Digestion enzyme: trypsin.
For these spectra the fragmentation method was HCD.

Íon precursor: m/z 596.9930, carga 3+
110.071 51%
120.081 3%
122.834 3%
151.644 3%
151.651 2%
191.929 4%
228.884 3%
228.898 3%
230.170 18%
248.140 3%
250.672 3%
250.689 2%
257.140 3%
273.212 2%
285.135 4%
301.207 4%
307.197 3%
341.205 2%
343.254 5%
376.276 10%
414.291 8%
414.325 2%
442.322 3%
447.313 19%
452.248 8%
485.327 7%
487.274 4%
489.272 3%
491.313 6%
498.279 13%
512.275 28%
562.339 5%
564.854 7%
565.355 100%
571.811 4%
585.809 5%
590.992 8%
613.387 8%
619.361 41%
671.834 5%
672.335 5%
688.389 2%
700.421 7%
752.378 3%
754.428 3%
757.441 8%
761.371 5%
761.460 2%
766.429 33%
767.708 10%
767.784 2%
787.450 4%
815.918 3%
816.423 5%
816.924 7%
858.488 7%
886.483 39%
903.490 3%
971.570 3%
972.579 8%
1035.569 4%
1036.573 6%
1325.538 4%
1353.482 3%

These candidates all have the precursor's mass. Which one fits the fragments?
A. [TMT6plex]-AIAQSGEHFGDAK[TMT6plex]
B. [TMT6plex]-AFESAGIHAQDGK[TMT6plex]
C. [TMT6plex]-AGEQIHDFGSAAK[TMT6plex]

A fits best. b and y ions matched: 17 for A, 2 for B and 5 for C.

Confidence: confident
Fragment matches:
110.071  imm. H
619.361  y4
886.483  b7
766.429  y5
512.275  b8^2+
447.313  y2
230.170  whole tag
376.276  y1
757.441  b6
452.248  y6^2+
414.291  b2
613.387  b4
590.992  p-18^3+
485.327  b3
858.488  a7
700.421  b5
672.335  b11^2+ M+1
671.834  b11^2+
585.809  b9^2+
562.339  y3
301.207  b1
285.135  internal HF
903.490  y6
120.081  imm. F
257.140  internal HF-28
273.212  a1